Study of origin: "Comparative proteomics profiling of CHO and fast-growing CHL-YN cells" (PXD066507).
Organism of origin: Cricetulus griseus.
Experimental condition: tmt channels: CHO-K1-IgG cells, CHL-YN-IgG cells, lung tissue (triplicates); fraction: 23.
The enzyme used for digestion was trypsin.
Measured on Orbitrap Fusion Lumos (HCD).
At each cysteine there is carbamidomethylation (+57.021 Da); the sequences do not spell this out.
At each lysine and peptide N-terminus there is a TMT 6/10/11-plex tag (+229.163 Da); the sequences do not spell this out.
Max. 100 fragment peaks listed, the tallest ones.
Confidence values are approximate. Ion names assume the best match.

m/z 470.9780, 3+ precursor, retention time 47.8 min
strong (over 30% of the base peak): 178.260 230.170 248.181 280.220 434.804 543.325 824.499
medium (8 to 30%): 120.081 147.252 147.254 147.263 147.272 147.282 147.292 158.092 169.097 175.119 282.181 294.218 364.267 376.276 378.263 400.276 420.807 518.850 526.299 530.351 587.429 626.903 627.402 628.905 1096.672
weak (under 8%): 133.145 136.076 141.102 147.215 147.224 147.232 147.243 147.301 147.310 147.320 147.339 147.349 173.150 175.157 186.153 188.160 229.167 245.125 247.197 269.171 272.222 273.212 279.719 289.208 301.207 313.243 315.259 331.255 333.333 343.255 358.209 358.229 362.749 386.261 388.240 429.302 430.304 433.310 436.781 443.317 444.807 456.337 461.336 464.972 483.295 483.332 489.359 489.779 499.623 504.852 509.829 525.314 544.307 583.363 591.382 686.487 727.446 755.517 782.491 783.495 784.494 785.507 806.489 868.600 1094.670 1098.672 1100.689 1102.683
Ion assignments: 175.119 y1 +R, 543.325 y5, 727.446 y7 +AL, 824.499 y8 +P, 587.429 b1 +K, 294.218 b1++, 755.517 b3 +PA, 378.263 b3++, 868.600 b4 +L, 434.804 b4++, 483.332 b5++ +P, 518.850 b6++ +A, 158.092 y1-NH3, 245.125 y2-NH3, 358.209 y3-NH3, 525.314 y5-H2O, 526.299 y5-NH3, 806.489 y8-H2O, 464.972 prec-H2O+++, 282.181 internal-PAL, 230.170 intact tag
Best candidate: KPALPALSR
Certainty: secure
Next best: none
Precursor error: -0.2 ppm; Organism: Cricetulus griseus; Order not shown by the fragments: L7-S8